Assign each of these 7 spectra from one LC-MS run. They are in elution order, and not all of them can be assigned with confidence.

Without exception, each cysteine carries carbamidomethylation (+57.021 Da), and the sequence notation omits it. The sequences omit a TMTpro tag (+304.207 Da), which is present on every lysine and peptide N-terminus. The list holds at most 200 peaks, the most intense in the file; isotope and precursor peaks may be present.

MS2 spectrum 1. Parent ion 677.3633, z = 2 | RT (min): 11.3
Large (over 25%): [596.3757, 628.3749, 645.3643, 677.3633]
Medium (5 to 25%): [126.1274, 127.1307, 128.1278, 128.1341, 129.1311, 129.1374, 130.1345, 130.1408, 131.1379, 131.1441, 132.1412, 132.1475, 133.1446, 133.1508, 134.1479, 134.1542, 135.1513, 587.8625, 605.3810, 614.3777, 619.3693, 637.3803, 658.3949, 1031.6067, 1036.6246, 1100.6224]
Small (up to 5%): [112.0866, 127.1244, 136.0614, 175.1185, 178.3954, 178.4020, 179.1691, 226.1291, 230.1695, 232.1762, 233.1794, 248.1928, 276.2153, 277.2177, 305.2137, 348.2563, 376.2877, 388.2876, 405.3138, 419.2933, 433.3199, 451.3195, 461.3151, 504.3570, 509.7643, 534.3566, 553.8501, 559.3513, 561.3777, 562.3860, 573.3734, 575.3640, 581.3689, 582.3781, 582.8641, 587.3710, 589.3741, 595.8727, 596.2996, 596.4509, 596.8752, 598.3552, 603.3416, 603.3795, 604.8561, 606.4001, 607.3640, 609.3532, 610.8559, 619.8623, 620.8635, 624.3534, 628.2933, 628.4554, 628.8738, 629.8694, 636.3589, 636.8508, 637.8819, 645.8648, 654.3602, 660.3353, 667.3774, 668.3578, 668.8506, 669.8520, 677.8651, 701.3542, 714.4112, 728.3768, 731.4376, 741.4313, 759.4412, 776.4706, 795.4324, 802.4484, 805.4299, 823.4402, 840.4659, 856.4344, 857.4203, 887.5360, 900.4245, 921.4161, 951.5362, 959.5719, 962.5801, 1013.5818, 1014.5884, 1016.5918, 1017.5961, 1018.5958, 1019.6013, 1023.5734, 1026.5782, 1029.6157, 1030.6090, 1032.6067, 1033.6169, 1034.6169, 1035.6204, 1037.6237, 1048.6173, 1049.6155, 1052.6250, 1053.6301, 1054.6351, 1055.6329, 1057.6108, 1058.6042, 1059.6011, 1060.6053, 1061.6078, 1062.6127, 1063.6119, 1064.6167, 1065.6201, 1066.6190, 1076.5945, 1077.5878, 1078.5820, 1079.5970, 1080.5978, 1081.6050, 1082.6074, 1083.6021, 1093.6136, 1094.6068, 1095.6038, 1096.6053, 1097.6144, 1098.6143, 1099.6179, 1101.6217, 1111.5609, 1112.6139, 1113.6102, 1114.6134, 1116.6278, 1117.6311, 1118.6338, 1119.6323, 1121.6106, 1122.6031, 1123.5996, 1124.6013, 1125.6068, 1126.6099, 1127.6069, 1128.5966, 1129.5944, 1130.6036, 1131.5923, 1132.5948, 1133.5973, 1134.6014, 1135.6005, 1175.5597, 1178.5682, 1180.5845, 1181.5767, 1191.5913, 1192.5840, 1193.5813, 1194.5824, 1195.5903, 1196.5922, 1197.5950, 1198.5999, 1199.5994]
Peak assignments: no assignments
Peptide: not identified
Precursor neutral mass: 1352.712 Da

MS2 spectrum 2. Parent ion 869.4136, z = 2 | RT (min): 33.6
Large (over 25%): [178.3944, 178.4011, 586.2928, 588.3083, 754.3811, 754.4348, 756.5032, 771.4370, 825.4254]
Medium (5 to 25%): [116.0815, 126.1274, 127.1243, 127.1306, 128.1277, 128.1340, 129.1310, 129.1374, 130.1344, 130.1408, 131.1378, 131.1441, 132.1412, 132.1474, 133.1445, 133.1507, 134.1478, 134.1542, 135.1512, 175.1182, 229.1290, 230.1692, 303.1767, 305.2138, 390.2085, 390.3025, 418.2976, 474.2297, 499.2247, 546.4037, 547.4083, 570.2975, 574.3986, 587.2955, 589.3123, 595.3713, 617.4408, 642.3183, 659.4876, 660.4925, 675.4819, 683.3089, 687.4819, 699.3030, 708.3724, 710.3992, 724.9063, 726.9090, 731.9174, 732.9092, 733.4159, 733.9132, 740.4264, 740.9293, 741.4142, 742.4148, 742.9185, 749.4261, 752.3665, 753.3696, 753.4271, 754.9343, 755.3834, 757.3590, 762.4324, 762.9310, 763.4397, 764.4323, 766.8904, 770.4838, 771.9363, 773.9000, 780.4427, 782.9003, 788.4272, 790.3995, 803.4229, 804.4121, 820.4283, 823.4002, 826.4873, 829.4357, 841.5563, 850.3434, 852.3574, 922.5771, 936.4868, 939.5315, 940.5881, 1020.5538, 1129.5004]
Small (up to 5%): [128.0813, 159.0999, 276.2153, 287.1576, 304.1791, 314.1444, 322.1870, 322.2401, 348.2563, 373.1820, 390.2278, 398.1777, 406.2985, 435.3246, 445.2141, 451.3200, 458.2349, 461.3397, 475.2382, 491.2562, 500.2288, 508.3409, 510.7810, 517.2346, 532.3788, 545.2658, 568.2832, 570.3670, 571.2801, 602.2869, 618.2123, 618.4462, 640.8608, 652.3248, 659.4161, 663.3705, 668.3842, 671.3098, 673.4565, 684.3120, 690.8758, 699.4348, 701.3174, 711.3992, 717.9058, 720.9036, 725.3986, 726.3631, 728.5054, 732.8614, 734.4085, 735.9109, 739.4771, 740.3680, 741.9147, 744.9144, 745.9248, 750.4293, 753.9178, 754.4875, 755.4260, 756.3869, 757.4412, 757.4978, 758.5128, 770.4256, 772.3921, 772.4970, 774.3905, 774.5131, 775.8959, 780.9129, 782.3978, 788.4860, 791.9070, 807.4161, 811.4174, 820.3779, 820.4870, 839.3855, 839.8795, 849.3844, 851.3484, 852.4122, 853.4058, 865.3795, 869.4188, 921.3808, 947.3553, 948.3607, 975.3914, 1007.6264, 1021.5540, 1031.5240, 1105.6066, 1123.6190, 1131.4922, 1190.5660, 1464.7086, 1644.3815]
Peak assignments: no assignments
Peptide: no reliable match
Precursor neutral mass: 1736.813 Da

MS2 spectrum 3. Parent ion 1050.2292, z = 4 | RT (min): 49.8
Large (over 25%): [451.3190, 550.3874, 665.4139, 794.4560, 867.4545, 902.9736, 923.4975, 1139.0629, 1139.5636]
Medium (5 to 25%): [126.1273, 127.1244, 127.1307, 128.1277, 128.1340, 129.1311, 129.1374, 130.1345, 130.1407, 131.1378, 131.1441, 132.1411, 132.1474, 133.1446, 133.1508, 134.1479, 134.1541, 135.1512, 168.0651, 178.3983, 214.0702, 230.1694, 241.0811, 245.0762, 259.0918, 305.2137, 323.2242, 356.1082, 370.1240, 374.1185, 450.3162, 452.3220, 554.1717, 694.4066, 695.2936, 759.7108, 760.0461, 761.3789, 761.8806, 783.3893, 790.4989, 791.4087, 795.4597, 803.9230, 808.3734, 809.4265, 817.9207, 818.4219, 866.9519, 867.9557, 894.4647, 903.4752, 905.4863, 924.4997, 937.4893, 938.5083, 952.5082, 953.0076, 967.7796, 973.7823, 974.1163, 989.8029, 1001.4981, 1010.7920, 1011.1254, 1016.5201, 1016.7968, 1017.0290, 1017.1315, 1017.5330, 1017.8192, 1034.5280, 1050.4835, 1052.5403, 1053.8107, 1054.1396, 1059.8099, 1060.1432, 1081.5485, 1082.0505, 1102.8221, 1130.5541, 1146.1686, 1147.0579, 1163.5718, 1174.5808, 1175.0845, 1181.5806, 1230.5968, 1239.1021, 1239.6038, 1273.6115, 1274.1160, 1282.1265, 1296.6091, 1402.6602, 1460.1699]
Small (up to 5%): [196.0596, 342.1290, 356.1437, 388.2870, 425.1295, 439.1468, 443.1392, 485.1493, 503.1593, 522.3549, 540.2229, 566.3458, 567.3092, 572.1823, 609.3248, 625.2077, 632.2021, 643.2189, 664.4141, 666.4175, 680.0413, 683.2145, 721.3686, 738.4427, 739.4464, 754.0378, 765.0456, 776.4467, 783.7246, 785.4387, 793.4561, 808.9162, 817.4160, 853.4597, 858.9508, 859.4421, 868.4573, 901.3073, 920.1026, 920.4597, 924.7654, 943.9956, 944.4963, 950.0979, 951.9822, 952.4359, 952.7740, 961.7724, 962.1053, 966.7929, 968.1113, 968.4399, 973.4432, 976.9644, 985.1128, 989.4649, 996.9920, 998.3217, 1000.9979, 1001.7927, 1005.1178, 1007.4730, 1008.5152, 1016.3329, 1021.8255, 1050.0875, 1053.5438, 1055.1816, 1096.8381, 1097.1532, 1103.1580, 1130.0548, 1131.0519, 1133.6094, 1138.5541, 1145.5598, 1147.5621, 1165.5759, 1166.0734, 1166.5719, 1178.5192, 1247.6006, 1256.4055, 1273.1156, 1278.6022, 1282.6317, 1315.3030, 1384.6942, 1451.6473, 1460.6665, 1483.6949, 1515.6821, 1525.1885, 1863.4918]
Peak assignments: no assignments
Peptide: unknown
Precursor neutral mass: 4196.888 Da

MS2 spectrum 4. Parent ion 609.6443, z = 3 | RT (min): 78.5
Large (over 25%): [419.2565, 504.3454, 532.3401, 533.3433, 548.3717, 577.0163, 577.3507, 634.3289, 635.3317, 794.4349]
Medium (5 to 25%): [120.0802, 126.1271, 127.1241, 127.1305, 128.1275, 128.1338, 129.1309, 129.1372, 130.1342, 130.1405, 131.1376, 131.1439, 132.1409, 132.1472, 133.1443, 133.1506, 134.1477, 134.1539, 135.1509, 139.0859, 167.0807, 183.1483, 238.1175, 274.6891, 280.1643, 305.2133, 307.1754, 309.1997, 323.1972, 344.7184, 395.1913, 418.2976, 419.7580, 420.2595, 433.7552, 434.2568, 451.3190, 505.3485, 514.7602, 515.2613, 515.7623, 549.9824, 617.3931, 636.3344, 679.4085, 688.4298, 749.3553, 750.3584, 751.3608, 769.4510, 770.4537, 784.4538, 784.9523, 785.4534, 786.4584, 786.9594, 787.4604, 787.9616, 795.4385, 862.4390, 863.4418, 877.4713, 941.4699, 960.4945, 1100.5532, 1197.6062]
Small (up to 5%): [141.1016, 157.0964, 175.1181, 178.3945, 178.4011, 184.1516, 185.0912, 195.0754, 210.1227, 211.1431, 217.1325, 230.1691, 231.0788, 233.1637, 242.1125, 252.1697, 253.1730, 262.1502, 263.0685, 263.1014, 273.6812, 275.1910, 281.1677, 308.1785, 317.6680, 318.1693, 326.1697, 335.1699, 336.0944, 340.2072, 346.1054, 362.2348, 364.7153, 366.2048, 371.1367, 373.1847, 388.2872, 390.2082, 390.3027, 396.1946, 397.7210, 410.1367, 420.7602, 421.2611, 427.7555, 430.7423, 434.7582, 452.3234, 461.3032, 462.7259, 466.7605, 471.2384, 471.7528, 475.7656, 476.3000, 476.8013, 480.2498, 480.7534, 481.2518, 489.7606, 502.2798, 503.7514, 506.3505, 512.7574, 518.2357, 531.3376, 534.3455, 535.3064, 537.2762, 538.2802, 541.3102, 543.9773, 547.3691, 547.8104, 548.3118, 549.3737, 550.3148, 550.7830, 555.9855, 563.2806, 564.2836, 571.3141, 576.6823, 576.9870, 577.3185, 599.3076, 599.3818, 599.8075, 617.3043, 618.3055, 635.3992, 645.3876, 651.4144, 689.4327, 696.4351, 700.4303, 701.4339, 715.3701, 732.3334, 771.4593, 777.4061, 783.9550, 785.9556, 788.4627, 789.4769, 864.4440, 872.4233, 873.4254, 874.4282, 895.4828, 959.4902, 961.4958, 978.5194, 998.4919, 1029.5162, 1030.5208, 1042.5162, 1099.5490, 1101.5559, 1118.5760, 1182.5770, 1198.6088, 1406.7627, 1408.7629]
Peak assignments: no assignments
Peptide: unknown
Precursor neutral mass: 1825.911 Da

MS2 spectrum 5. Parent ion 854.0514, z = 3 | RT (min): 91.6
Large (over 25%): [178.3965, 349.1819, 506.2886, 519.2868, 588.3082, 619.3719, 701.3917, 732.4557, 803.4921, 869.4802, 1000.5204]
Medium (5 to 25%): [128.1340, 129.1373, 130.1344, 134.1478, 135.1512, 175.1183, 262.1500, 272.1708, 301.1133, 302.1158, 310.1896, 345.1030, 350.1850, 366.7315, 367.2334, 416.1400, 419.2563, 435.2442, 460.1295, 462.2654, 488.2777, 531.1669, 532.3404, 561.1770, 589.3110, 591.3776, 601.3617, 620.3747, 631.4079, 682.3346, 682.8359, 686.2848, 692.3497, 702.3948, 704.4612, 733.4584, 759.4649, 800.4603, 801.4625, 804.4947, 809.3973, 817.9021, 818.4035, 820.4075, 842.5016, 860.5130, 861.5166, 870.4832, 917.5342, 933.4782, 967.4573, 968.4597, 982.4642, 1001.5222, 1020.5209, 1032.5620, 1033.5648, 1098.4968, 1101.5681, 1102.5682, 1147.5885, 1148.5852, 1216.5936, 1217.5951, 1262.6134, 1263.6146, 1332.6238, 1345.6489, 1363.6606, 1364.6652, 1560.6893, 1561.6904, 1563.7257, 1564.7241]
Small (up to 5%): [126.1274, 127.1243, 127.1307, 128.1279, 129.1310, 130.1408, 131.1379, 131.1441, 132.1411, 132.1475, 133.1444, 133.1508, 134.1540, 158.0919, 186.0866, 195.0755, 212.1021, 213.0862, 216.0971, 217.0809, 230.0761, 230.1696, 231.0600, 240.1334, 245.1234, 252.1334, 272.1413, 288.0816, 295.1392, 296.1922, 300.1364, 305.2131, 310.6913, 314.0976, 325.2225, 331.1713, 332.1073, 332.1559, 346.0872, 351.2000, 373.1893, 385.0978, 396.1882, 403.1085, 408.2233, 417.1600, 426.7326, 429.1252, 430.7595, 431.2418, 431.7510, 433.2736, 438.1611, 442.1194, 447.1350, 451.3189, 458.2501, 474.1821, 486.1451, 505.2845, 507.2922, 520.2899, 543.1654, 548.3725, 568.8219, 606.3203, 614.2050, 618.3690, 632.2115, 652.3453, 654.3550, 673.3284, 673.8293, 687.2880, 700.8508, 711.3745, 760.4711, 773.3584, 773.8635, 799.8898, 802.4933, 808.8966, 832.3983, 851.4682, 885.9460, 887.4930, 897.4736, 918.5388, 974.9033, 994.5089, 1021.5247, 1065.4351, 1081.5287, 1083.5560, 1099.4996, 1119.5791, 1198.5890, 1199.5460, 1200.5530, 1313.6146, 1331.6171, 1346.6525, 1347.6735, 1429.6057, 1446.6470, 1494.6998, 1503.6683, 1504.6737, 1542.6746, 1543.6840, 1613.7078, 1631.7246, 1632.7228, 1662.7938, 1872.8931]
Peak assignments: no assignments
Peptide: not identified
Precursor neutral mass: 2559.132 Da

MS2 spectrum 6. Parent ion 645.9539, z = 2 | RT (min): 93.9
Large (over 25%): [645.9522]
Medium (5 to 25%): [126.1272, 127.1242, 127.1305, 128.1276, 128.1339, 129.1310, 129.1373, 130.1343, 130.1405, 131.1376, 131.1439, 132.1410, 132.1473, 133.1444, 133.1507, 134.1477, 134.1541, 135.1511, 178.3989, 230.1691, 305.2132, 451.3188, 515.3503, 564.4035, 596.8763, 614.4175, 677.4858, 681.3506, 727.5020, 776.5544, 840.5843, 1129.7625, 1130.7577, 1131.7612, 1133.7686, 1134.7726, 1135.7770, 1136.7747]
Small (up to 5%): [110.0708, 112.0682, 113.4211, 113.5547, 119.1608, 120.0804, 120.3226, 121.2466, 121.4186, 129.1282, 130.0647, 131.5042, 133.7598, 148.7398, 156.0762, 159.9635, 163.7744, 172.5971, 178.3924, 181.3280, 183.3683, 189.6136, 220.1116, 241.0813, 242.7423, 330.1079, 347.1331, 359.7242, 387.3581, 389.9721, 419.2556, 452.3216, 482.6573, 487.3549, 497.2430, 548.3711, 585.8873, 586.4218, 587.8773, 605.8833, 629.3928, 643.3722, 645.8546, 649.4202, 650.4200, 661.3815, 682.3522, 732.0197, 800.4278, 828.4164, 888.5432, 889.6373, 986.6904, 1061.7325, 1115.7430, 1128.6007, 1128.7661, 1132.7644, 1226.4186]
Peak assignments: no assignments
Peptide: no peptide assigned
Precursor neutral mass: 1289.893 Da

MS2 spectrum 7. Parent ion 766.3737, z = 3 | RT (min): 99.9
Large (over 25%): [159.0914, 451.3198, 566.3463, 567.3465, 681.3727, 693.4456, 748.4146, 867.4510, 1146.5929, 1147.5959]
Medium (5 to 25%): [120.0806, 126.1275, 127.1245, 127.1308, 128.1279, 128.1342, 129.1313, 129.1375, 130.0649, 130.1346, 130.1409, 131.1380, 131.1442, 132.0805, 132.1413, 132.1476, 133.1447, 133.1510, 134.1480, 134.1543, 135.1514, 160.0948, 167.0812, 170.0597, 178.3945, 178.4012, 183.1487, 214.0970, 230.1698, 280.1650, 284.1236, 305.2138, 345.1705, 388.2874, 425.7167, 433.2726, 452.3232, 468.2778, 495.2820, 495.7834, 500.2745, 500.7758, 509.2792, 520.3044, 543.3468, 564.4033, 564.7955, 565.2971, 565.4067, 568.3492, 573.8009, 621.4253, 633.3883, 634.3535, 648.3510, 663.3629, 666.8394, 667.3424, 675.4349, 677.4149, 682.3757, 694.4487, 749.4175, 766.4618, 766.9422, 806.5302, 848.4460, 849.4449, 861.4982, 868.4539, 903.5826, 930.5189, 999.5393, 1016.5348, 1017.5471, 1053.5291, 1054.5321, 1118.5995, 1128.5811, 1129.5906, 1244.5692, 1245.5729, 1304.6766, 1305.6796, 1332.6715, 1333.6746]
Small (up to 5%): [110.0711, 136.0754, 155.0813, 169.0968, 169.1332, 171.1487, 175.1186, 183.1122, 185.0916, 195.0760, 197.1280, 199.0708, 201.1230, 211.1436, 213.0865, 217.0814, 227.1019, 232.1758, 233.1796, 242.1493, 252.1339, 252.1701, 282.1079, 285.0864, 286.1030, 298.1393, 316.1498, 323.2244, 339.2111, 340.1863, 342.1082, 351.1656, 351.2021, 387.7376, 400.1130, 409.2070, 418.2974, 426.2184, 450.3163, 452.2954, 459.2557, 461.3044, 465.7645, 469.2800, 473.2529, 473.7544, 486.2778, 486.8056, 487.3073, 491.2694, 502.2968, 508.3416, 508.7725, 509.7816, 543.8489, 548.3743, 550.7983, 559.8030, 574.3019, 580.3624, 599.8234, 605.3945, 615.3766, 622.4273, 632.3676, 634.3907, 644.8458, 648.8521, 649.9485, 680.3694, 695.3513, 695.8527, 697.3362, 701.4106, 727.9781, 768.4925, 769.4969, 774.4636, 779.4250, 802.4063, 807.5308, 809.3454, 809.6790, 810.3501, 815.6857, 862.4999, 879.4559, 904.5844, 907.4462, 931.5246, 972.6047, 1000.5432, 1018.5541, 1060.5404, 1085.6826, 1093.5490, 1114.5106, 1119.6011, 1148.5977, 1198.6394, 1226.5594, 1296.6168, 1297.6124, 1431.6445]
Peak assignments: 451.3198 y1 +K | 566.3463 y2 +D | 681.3727 y3 +D | 867.4510 y4 +W | 1053.5291 y5 +W | 433.2726 b1 +Q | 520.3044 b2 +S | 633.3883 b3 +L | 748.4146 b4 +D | 861.4982 b5 +L | 1244.5692 b8 +S(+79.97)SE | 663.3629 y3-H2O | 849.4449 y4-H2O | 425.7167 y4-NH3^2+ | 502.2968 b2-H2O | 615.3766 b3-H2O | 930.5189 b6-H3PO4 | 1017.5471 b7-H3PO4 | 1146.5929 b8-H3PO4 | 1226.5594 b8-H2O | 1332.6715 b9-H3PO4 | 605.3945 a3 | 183.1122 int(SL-H2O) | 199.0708 int(SE-H2O) | 201.1230 int(SL) | 217.0814 int(SE) | 298.1393 int(SLD-H2O) | 316.1498 int(SLD) | 159.0914 immonium W | 305.2138 whole tag | 126.1275 reporter ion | 127.1245 reporter ion | 127.1308 reporter ion | 128.1279 reporter ion | 128.1342 reporter ion | 129.1313 reporter ion | 129.1375 reporter ion | 130.1346 reporter ion | 130.1409 reporter ion | 131.1380 reporter ion | 131.1442 reporter ion | 132.1413 reporter ion | 132.1476 reporter ion | 133.1447 reporter ion | 133.1510 reporter ion | 134.1480 reporter ion | 134.1543 reporter ion | 135.1514 reporter ion | 160.0948 immonium W M+1 | 426.2184 y4-NH3^2+ M+1 | 452.3232 y1 M+1 | 634.3907 b3 M+1 | 682.3757 y3 M+1 | 749.4175 b4 M+1 | 862.4999 b5 M+1 | 868.4539 y4 M+1 | 931.5246 b6-H3PO4 M+1 | 1018.5541 b7-H3PO4 M+1 | 1054.5321 y5 M+1 | 1147.5959 b8-H3PO4 M+1 | 1148.5977 b8-H3PO4 M+2 | 1245.5729 b8 M+1 | 1333.6746 b9-H3PO4 M+1
Peptide: QSLDLS(+79.97)SEWWDDK (prob. 0.95)
PTMs: phosphorylation on S6; Matched intensity: 59%; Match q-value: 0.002; Precursor neutral mass: 2296.099 Da

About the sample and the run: Species of origin: Homo sapiens. Recorded for this sample: extract: phosphopeptide enrichment (Fe-NTA). Enzyme used for proteolysis: trypsin. How were the spectra acquired? On Orbitrap Fusion Lumos, using HCD.